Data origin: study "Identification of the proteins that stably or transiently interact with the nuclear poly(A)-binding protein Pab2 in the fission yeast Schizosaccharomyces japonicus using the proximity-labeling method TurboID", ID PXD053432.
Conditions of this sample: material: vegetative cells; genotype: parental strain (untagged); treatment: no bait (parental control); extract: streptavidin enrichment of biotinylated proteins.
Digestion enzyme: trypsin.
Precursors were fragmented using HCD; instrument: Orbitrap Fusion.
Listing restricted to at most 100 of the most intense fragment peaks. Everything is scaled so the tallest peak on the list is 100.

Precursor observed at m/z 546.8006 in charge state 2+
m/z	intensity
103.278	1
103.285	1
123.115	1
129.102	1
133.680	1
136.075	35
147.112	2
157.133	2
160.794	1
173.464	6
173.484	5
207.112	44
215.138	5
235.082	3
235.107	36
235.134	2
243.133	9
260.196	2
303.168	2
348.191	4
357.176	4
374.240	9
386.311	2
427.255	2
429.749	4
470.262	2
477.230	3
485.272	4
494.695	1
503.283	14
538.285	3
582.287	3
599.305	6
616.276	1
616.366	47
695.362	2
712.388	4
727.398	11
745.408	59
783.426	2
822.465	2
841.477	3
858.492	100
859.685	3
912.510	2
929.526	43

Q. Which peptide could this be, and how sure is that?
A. {"YALELENLK": "firm"}

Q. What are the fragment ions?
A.
129.102  y1-H2O+
136.075  imm Y
147.112  y1+
207.112  a2+
215.138  internal LE-CO
235.107  b2+
243.133  internal LE
260.196  y2+
348.191  b3+
357.176  internal LEN
374.240  y3+
427.255  internal ALEL
429.749  y7++
470.262  internal LENL
477.230  b4+
485.272  y4-H2O+
503.283  y4+
538.285  precursor-NH3++
616.366  y5+
727.398  y6-H2O+
745.408  y6+
858.492  y7+
912.510  y8-NH3+
929.526  y8+